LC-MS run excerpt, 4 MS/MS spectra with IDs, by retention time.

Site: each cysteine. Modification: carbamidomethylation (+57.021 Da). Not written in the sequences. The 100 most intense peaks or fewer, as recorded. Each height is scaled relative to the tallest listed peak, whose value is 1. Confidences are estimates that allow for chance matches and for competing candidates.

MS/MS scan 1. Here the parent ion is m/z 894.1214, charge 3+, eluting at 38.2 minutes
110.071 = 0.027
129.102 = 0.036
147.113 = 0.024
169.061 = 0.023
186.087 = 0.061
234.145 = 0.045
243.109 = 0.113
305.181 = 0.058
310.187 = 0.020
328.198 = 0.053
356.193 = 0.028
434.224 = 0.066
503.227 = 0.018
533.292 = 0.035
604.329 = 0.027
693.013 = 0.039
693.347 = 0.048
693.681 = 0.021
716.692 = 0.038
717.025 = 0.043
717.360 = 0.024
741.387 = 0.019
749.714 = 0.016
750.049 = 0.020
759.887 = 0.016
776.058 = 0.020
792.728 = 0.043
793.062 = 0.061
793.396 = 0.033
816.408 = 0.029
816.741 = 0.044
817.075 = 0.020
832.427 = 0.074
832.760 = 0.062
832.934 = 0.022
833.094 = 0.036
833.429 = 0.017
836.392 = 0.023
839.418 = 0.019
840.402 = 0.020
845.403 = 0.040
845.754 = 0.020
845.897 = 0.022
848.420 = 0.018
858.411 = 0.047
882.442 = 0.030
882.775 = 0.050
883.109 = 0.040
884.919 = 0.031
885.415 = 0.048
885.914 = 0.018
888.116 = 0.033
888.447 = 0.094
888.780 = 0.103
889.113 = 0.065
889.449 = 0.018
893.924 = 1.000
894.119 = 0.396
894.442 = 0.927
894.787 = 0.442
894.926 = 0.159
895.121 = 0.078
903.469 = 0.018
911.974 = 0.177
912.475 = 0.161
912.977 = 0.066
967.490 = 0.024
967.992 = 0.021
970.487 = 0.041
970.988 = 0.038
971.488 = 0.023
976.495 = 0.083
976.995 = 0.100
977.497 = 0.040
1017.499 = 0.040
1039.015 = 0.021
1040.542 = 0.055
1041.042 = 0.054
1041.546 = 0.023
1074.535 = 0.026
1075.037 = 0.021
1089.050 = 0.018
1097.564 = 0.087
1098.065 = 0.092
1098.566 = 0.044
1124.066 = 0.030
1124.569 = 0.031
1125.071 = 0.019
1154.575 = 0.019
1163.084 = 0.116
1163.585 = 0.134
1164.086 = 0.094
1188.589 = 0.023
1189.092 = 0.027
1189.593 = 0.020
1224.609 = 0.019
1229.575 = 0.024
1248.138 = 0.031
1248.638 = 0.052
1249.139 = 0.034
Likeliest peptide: GQGIMNKEPAVIGRPDFEHAVEASK [0.99]
Elemental formula: C116H186N34O37S | Precursor mass error: -0.6 ppm
Fragment annotation: 894.119 [prec^3] | 911.974 [y17^2] | 912.475 [y17^2+i] | 1163.585 [y21^2+i] | 1163.084 [y21^2] | 243.109 [b3] | 888.780 [prec-NH3^3+i] | 976.995 [y18^2+i] | 888.447 [prec-NH3^3] | 1164.086 [y21^2+2i] | 1098.065 [y20^2+i] | 1097.564 [y20^2] | 976.495 [y18^2] | 832.427 [b16^2] | 912.977 [y17^2+2i] | 434.224 [y4] | 889.113 [prec-NH3^3+2i] | 186.087 [b2] | 305.181 [y3] | 1040.542 [y19^2] | 1041.042 [y19^2+i] | 328.198 [a4] | 1248.638 [y23^2+i] | 858.411 [b8] | 234.145 [y2] | 1098.566 [y20^2+2i] | 970.487 [b18^2] | 977.497 [y18^2+2i] | 1017.499 [y9] | 970.988 [b18^2+i] | 129.102 [y1-H2O] | 533.292 [y5] | 1249.139 [y23^2+2i] | 888.116 [prec-H2O^3] | 1248.138 [y23^2] | 1124.569 [b21^2+i] | 1124.066 [b21^2] | 356.193 [b4] | 110.071 [immonium H] | 604.329 [y6] | 1189.092 [b22^2+i] | 1074.535 [b20^2] | 147.113 [y1] | 967.490 [y18-H2O^2] | 1229.575 [y11] | 971.488 [b18^2+2i] | 169.061 [b2-NH3] | 1188.589 [b22^2] | 1041.546 [y19^2+2i] | 832.934 [b16^2+i] | 1075.037 [b20^2+i] | 967.992 [y18-H2O^2+i] | 1039.015 [b19^2] | 1189.593 [b22^2+2i] | 840.402 [b8-H2O] | 1125.071 [b21^2+2i] | 1154.575 [y21-NH3^2] | 741.387 [y7] | 889.449 [prec-NH3^3+3i] | 903.469 [y17-NH3^2] | 503.227 [internal MNKE] | 1089.050 [y20-NH3^2] | 833.429 [b16^2+2i]

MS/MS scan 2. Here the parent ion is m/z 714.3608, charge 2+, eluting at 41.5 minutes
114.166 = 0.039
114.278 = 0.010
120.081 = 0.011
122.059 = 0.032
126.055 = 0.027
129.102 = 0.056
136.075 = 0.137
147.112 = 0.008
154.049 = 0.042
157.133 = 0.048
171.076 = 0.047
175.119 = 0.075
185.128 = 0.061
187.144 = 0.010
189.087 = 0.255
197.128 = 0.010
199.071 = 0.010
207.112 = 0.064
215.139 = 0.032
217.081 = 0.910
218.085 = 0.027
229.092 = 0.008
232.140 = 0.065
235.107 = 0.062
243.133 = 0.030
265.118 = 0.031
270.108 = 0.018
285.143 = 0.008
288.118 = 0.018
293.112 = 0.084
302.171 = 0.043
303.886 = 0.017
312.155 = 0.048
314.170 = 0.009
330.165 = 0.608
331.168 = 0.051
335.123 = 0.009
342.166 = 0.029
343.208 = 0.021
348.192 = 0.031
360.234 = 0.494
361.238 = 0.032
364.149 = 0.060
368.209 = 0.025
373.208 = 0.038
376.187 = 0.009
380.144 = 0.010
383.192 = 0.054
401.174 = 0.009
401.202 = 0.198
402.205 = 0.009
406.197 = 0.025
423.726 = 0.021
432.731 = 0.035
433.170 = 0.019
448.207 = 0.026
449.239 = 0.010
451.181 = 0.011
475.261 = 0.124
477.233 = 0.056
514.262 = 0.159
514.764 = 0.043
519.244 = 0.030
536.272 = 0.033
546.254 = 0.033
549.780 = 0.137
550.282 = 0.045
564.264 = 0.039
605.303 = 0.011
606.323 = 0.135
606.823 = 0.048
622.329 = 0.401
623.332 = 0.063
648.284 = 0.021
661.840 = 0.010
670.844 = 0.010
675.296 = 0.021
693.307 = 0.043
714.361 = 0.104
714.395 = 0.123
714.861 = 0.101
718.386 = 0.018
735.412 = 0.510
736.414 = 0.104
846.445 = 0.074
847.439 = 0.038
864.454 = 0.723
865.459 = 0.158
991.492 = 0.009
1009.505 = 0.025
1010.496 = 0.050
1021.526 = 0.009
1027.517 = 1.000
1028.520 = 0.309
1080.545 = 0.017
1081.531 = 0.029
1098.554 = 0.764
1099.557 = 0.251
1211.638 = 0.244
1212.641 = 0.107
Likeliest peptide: SELAYEIFDKGR [0.99]
Elemental formula: C64H98N16O21 | Precursor mass error: -1.5 ppm
Fragment annotation: 1027.517 [y8] | 217.081 [b2] | 1098.554 [y9] | 864.454 [y7] | 330.165 [b3] | 735.412 [y6] | 360.234 [y3] | 622.329 [y5] | 1028.520 [y8+i] | 189.087 [a2] | 1099.557 [y9+i] | 1211.638 [y10] | 401.202 [b4] | 514.262 [y8^2] | 865.459 [y7+i] | 549.780 [y9^2] | 136.075 [immonium Y] | 606.323 [y10^2] | 475.261 [y4] | 1212.641 [y10+i] | 736.414 [y6+i] | 714.361 [prec^2] | 714.861 [prec^2+i] | 293.112 [internal YE] | 175.119 [y1] | 846.445 [y7-H2O] | 232.140 [y2] | 207.112 [internal AY-CO] | 623.332 [y5+i] | 235.107 [internal AY] | 185.128 [internal LA] | 364.149 [internal AYE] | 477.233 [internal ELAY] | 383.192 [b4-H2O] | 331.168 [b3+i] | 1010.496 [y8-NH3] | 157.133 [internal LA-CO] | 312.155 [b3-H2O] | 606.823 [y10^2+i] | 550.282 [y9^2+i] | 514.764 [y8^2+i] | 693.307 [b6] | 302.171 [a3] | 564.264 [b5] | 373.208 [a4] | 432.731 [y7^2] | 546.254 [b5-H2O] | 536.272 [a5] | 215.139 [internal EL-CO] | 361.238 [y3+i] | 265.118 [internal YE-CO] | 348.192 [internal LAY] | 243.133 [internal EL] | 1081.531 [y9-NH3] | 218.085 [b2+i] | 1009.505 [y8-H2O] | 406.197 [internal YEI] | 368.209 [y6^2] | 675.296 [b6-H2O] | 343.208 [y3-NH3] | 423.726 [y7-H2O^2] | 718.386 [y6-NH3] | 1080.545 [y9-H2O] | 120.081 [immonium F] | 605.303 [y5-NH3] | 670.844 [y11^2] | 199.071 [b2-H2O] | 661.840 [y11-H2O^2] | 402.205 [b4+i] | 314.170 [internal ELA] | 376.187 [internal IFD]

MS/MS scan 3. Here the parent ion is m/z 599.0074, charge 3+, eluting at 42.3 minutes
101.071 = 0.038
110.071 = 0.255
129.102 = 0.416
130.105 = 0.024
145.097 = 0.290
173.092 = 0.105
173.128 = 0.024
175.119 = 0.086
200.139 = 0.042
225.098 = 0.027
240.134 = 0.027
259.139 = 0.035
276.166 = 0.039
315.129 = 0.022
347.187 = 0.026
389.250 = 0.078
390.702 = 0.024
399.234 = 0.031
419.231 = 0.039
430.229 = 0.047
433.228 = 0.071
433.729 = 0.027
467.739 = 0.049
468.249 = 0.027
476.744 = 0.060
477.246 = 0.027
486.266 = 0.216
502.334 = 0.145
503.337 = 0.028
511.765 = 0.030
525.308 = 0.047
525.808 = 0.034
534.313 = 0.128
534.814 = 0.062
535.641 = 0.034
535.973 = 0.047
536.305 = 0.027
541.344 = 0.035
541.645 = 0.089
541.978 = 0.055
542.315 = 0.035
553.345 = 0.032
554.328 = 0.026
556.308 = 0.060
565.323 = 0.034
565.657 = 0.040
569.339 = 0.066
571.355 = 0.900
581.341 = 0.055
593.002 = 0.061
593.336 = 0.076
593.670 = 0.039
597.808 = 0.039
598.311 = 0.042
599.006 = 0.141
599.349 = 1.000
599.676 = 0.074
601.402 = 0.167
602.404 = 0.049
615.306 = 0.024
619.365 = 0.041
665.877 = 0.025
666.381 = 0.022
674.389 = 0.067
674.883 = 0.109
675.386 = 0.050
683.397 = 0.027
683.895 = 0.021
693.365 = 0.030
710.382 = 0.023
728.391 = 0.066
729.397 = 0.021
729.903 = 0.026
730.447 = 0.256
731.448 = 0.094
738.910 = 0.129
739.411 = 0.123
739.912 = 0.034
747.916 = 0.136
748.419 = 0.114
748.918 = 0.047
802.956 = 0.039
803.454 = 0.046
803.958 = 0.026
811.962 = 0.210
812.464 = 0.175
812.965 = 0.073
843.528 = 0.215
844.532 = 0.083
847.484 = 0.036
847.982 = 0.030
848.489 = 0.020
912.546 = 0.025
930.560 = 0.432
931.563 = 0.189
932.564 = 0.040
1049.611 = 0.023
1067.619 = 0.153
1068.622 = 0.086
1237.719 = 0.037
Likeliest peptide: TAKEQGIHSLEVLITR [0.99]
Elemental formula: C78H135N23O25 | Precursor mass error: +0.2 ppm
Fragment annotation: 930.560 [y8] | 145.097 [a2] | 730.447 [y6] | 110.071 [immonium H] | 843.528 [y7] | 811.962 [y14^2] | 931.563 [y8+i] | 812.464 [y14^2+i] | 601.402 [y5] | 1067.619 [y9] | 502.334 [y4] | 599.006 [prec^3] | 747.916 [y13^2] | 738.910 [y13-H2O^2] | 534.313 [y9^2] | 739.411 [y13-H2O^2+i] | 748.419 [y13^2+i] | 674.883 [y12-NH3^2] | 173.092 [b2] | 731.448 [y6+i] | 541.645 [y14^3] | 1068.622 [y9+i] | 175.119 [y1] | 844.532 [y7+i] | 389.250 [y3] | 593.336 [prec-NH3^3] | 812.965 [y14^2+2i] | 433.228 [b8^2] | 674.389 [y12-H2O^2] | 728.391 [b7] | 534.814 [y9^2+i] | 593.002 [prec-H2O^3] | 476.744 [b9^2] | 541.978 [y14^3+i] | 675.386 [y12-NH3^2+i] | 467.739 [b9-H2O^2] | 602.404 [y5+i] | 748.918 [y13^2+2i] | 430.229 [b4] | 525.308 [y9-H2O^2] | 803.454 [y14-NH3^2] | 200.139 [internal AK] | 619.365 [y11^2] | 932.564 [y8+2i] | 565.657 [y15^3+i] | 802.956 [y14-H2O^2] | 593.670 [prec-NH3^3+i] | 276.166 [y2] | 101.071 [immonium Q] | 1237.719 [y11] | 847.484 [y15^2] | 542.315 [y14^3+2i] | 259.139 [y2-NH3] | 525.808 [y9-H2O^2+i] | 565.323 [y15^3] | 739.912 [y13-H2O^2+2i] | 847.982 [y15^2+i] | 503.337 [y4+i] | 477.246 [b9^2+i] | 433.729 [b8^2+i] | 225.098 [internal HS] | 683.397 [y12^2] | 803.958 [y14-NH3^2+i] | 912.546 [y8-H2O] | 615.306 [b6] | 710.382 [b7-H2O] | 1049.611 [y9-H2O] | 315.129 [internal EQG] | 683.895 [y12^2+i] | 729.397 [b7+i] | 848.489 [y15^2+2i]

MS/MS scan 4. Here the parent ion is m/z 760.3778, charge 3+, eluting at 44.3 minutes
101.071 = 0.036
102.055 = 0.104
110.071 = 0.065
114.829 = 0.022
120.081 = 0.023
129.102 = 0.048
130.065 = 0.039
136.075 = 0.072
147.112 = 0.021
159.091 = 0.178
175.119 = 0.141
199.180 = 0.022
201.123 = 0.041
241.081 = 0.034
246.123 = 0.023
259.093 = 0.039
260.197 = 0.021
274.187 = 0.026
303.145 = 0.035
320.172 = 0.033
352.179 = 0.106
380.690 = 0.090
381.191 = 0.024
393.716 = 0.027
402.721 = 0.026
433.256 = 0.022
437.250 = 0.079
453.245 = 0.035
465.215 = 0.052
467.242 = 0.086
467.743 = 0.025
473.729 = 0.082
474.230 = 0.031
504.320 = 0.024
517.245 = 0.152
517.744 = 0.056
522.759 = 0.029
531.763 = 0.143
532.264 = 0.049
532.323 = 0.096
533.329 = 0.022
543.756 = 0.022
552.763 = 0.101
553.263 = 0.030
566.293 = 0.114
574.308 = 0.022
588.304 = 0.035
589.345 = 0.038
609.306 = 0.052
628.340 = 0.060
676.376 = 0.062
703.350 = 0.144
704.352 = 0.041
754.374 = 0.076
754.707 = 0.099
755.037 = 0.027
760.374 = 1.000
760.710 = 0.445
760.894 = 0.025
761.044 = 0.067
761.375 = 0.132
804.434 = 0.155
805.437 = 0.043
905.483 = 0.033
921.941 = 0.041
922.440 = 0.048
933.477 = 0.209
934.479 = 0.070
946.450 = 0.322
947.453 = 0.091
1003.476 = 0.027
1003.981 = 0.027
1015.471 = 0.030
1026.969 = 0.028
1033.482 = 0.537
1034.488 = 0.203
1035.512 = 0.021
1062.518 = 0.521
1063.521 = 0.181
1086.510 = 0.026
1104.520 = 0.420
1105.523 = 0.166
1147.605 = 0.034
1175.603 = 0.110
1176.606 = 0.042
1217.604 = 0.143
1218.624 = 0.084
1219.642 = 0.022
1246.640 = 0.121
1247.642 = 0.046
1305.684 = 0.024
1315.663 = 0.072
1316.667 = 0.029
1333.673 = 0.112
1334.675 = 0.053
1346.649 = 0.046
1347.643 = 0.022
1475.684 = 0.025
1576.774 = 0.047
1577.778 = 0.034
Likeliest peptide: YRLVGSQEELASWGHEYVR [0.98]
Elemental formula: C102H151N29O31 | Precursor mass error: -0.7 ppm
Fragment annotation: 760.374 [prec^3] | 1033.482 [y8] | 1062.518 [b9] | 760.710 [prec^3+i] | 1104.520 [y9] | 946.450 [y7] | 933.477 [b8] | 1034.488 [y8+i] | 1063.521 [b9+i] | 159.091 [immonium W] | 1105.523 [y9+i] | 804.434 [b7] | 517.245 [y8^2] | 703.350 [y5] | 531.763 [b9^2] | 1217.604 [y10] | 175.119 [y1] | 761.375 [prec^3+3i] | 1246.640 [b11] | 566.293 [y4] | 1333.673 [b12] | 1175.603 [b10] | 352.179 [y5^2] | 102.055 [immonium E] | 552.763 [y9^2] | 754.707 [prec-H2O^3+i] | 532.323 [b4] | 947.453 [y7+i] | 380.690 [y6^2] | 467.242 [b8^2] | 473.729 [y7^2] | 437.250 [y3] | 754.374 [prec-H2O^3] | 1315.663 [b12-H2O] | 136.075 [immonium Y] | 934.479 [b8+i] | 761.044 [prec^3+2i] | 110.071 [immonium H] | 676.376 [b6] | 517.744 [y8^2+i] | 1334.675 [b12+i] | 609.306 [y10^2] | 465.215 [y7-NH3^2] | 532.264 [b9^2+i] | 922.440 [b16^2+i] | 1576.774 [b14] | 1247.642 [b11+i] | 1346.649 [y11] | 805.437 [b7+i] | 1176.606 [b10+i] | 921.941 [b16^2] | 704.352 [y5+i] | 259.093 [internal EE] | 589.345 [b5] | 101.071 [immonium Q] | 588.304 [b10^2] | 303.145 [b2-NH3] | 1577.778 [b14+i] | 241.081 [internal EE-H2O] | 1147.605 [a10] | 905.483 [a8] | 320.172 [b2] | 474.230 [y7^2+i] | 1015.471 [y8-H2O] | 553.263 [y9^2+i] | 522.759 [b9-H2O^2] | 1316.667 [b12-H2O+i] | 1003.476 [b17^2] | 1003.981 [b17^2+i] | 393.716 [b7-H2O^2] | 755.037 [prec-H2O^3+2i] | 1086.510 [y9-H2O] | 274.187 [y2] | 402.721 [b7^2] | 467.743 [b8^2+i] | 1475.684 [y12] | 1305.684 [a12] | 381.191 [y6^2+i] | 543.756 [y9-H2O^2] | 433.256 [b3] | 1347.643 [y11+i] | 533.329 [b4+i]

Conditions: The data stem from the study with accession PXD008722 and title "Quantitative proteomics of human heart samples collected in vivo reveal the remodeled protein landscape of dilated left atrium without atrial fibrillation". Origin (species): Homo sapiens. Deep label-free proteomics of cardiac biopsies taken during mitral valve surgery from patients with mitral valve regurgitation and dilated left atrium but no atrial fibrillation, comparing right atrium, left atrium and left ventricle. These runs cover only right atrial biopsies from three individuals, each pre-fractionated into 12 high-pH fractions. Digest: trypsin. Setup: Q Exactive, HCD.